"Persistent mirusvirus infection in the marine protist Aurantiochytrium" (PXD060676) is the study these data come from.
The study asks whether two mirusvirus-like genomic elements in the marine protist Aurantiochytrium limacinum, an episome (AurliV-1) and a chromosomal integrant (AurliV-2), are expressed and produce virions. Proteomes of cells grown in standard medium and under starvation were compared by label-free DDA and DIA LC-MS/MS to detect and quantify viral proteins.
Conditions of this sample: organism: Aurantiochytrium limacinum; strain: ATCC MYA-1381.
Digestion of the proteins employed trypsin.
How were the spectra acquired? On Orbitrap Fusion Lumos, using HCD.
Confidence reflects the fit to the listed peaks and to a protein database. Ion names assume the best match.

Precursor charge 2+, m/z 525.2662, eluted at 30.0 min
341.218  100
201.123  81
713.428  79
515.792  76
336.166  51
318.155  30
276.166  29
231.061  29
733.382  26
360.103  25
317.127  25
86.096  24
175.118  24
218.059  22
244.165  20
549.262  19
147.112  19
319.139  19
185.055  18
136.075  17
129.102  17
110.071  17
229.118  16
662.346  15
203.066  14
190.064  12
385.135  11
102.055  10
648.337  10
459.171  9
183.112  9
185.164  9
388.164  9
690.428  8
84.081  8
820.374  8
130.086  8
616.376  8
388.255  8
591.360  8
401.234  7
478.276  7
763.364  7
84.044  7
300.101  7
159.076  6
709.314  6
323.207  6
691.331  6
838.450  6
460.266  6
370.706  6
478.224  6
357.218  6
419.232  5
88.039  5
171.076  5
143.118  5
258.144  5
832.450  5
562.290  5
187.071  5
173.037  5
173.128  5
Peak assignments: y(1) (147.112), y(2) (244.165), y(3) (341.218), y(4) (478.276), y(5) (591.360), y(6) (690.428), b(2) (231.061), b(3) (360.103), b(4) (459.171), b(6) (709.314), y(1)-H2O (129.102), y(1)-NH3 (130.086), y(3)-H2O (323.207), y(4)-H2O (460.266), y(7)-H2O²⁺ (401.234), a(1) (88.039), a(2) (203.066), immonium E-H2O (84.044), immonium K-NH3 (84.081), immonium L/I (86.096), immonium E (102.055), immonium H (110.071)
Call: DDEVLHPPK (confidence 99%)
Modified residues: none; Elemental formula: C46H72N12O16; Monoisotopic mass: 1048.5189 Da; Error: -1.0 ppm; Termini: one end was not made by the enzyme